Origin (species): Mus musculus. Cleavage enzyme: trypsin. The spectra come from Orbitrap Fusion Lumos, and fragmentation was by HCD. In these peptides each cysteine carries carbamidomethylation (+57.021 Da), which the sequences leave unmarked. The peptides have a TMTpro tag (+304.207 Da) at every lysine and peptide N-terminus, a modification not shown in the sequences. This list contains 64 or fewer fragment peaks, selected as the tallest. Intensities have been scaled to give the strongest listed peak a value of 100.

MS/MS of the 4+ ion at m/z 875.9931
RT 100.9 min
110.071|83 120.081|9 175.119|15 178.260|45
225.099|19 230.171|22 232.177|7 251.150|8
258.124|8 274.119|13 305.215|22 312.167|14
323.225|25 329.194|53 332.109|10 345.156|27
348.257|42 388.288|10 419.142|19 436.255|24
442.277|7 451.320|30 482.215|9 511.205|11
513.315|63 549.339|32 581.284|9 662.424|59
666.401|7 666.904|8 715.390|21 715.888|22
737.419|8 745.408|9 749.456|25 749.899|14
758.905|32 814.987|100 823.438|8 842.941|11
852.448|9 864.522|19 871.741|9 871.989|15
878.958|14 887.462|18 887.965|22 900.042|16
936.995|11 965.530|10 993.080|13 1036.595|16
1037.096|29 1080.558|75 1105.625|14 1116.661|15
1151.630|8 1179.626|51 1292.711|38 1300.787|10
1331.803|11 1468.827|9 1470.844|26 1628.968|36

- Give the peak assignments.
  175.119,y1 +R
329.194,y3 +PG
442.277,y4 +I
513.315,y5 +A
1331.803,y10
666.401,y10^2+
1628.968,y13 +PSL
814.987,y13^2+
864.522,y14^2+ +V
900.042,y15^2+ +A
993.080,y16^2+ +W
1036.595,y17^2+ +S
436.255,b1 +M
549.339,b2 +L
662.424,b3 +I
749.456,b4 +S
965.530,b6 +SE
1080.558,b7 +D
1179.626,b8 +V
1292.711,b9 +L
715.390,b10^2+ +H
758.905,b11^2+ +S
887.462,b13^2+ +WA
936.995,b14^2+ +V
312.167,y3-NH3
749.899,b11-H2O^2+
842.941,b12-H2O^2+
1151.630,a8
871.741,prec-NH3^4+
225.099,internal-HS
251.150,internal-LH
258.124,internal-WA
274.119,internal-SW
332.109,internal-SED
345.156,internal-SWA
419.142,internal-SSED
482.215,internal-HSWA
110.071,immonium H
305.215,intact tag
666.904,y10^2+ isotope
715.888,b10^2+ isotope
871.989,prec-NH3^4+ isotope
887.965,b13^2+ isotope
1037.096,y17^2+ isotope

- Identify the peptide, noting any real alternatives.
  MLISSEDVLHSWAVPSLGLKTDAIPGR (prob. 0.99)

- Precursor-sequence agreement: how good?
  theoretical_mz=875.9912; error=+2.1 ppm.

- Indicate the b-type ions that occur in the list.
  b1, b2, b3, b4, b6, b7, b8, b9, b10, b11, b13 and b14.

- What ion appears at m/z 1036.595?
  m/z 1036.595 is identified as y17^2+, representing the last 17 residues (SWAVPSLGLKTDAIPGR), charge 2+.

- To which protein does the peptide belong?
  Cytochrome c oxidase subunit 2 (Mtco2, P00405), residues 152 to 178; it is shared, with other genes numbering 1.